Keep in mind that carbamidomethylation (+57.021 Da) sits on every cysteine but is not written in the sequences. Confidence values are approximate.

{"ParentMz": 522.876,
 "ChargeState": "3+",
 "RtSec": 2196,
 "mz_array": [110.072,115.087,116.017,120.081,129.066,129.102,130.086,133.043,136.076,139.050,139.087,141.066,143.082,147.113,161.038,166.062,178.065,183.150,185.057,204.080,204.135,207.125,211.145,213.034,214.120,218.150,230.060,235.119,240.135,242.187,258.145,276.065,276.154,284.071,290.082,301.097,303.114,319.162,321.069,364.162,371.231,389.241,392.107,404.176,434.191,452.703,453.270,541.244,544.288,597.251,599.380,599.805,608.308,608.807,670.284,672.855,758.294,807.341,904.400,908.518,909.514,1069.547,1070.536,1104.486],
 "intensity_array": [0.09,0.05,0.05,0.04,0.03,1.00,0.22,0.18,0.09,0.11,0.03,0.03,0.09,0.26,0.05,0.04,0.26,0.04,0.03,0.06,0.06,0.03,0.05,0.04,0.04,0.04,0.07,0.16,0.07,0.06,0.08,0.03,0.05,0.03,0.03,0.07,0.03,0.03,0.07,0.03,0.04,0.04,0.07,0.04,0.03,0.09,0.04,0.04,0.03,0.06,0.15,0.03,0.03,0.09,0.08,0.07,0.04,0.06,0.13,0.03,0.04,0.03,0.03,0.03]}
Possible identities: none found
Observed mass: 1565.606 Da

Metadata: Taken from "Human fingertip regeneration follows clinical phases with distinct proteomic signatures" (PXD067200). Sampled organism(s): Homo sapiens. Human fingertip amputations were treated with a silicone finger cap with a reservoir from which wound fluid was collected at regular intervals during regeneration. Wound fluid proteomes were profiled by gel-based LC-MS/MS to characterize four clinically defined regeneration phases (coagulation, hypergranulation, proliferation, epithelialization). Each wound fluid sample was separated on a gel and cut into several regions that were measured separately. Recorded for this sample: material: wound fluid; clinical group: fingertip amputation wound; treatment: silicone finger cap. The protease here was trypsin. Acquisition instrument: Q Exactive HF.